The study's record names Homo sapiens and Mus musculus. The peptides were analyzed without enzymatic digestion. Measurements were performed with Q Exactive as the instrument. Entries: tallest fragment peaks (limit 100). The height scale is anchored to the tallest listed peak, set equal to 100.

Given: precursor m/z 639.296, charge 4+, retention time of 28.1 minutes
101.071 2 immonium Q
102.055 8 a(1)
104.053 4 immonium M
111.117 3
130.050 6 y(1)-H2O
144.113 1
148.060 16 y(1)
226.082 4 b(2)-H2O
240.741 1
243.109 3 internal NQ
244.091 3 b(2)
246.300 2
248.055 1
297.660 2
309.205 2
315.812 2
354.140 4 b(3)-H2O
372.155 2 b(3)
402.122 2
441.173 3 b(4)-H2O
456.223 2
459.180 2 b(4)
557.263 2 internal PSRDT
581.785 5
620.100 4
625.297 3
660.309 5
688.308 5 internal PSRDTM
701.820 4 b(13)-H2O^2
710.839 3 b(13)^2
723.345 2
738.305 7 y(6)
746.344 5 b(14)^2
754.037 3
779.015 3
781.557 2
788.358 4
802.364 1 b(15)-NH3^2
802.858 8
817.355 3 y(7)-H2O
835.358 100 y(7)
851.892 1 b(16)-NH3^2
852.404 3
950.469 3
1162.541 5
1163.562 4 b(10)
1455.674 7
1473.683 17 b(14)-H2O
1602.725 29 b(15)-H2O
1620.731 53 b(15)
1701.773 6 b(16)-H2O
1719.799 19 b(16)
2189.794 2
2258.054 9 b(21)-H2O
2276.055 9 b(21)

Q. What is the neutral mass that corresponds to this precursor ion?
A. 2553.155 Da, obtained as 4 × (m/z − 1.00728).

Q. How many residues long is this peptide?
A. The peptide is 23 residues long.

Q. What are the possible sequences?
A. ENQSPDAKHRDAAAEVPSRDTME
How sure: very strong

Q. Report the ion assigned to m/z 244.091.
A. m/z 244.091 = b(2); the first 2 residues (EN), charge 1+.

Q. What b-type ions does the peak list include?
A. b2, b3, b4, b10, b13, b14, b15, b16 and b21.

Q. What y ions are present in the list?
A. y1, y6 and y7.